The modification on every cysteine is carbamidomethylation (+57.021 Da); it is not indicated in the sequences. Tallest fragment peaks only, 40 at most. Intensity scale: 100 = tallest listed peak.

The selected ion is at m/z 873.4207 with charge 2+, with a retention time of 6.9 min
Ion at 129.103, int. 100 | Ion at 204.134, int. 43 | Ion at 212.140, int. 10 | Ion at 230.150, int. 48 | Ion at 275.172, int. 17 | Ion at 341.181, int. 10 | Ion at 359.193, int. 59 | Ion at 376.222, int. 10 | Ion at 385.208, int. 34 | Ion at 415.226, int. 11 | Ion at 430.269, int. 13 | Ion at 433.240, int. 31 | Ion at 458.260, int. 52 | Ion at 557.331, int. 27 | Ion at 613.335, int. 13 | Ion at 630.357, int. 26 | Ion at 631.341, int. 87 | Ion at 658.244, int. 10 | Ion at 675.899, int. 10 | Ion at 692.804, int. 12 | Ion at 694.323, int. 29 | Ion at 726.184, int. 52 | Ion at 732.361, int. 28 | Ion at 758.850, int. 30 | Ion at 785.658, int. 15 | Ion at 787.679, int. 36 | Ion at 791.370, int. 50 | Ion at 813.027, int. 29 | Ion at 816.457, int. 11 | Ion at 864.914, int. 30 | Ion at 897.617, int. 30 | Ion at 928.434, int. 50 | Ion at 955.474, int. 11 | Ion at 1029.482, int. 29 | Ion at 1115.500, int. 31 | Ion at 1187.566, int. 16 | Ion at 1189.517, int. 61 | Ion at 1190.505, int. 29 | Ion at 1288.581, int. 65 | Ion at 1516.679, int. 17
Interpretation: TKEVVCTHCPTGTAGK, 0.99
Modifications: only the fixed ones; Theoretical neutral mass: 1744.8236 Da; Error: +1.8 ppm; Intensity explained: 74%; Source protein: Laminin subunit gamma-1 (Lamc1, P02468); Residues: 785-800; Organism: Mus musculus; Measured neutral mass: 1744.827 Da; Stretches of unproven order: T1-K2, P10-T11, G15-K16
Peaks accounted for:
Ion at 129.103, int. 100 "y_1-H2O+" | Ion at 204.134, int. 43 "y_2+" | Ion at 212.140, int. 10 "b_2-H2O+" | Ion at 230.150, int. 48 "b_2+" | Ion at 275.172, int. 17 "y_3+" | Ion at 341.181, int. 10 "b_3-H2O+" | Ion at 359.193, int. 59 "b_3+" | Ion at 376.222, int. 10 "y_4+" | Ion at 385.208, int. 34 "?" | Ion at 415.226, int. 11 "y_5-H2O+" | Ion at 430.269, int. 13 "a_4+" | Ion at 433.240, int. 31 "y_5+" | Ion at 458.260, int. 52 "b_4+" | Ion at 557.331, int. 27 "b_5+" | Ion at 613.335, int. 13 "y_7-H2O+" | Ion at 630.357, int. 26 "?" | Ion at 631.341, int. 87 "y_7+" | Ion at 658.244, int. 10 "?" | Ion at 675.899, int. 10 "?" | Ion at 692.804, int. 12 "?" | Ion at 694.323, int. 29 "y_13++" | Ion at 726.184, int. 52 "?" | Ion at 732.361, int. 28 "?" | Ion at 758.850, int. 30 "y_14++" | Ion at 785.658, int. 15 "?" | Ion at 787.679, int. 36 "?" | Ion at 791.370, int. 50 "y_8+" | Ion at 813.027, int. 29 "?" | Ion at 816.457, int. 11 "?" | Ion at 864.914, int. 30 "precursor-NH3++" | Ion at 897.617, int. 30 "?" | Ion at 928.434, int. 50 "y_9+" | Ion at 955.474, int. 11 "b_8+" | Ion at 1029.482, int. 29 "y_10+" | Ion at 1115.500, int. 31 "b_9+" | Ion at 1187.566, int. 16 "?" | Ion at 1189.517, int. 61 "y_11+" | Ion at 1190.505, int. 29 "?" | Ion at 1288.581, int. 65 "y_12+" | Ion at 1516.679, int. 17 "y_14+"

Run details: Species of origin: Mus musculus. Recorded for this sample: strain: GAN-KP gastric cancer cells; material: extracellular vesicles from conditioned medium. Enzyme used for proteolysis: trypsin. Data acquired on Q Exactive.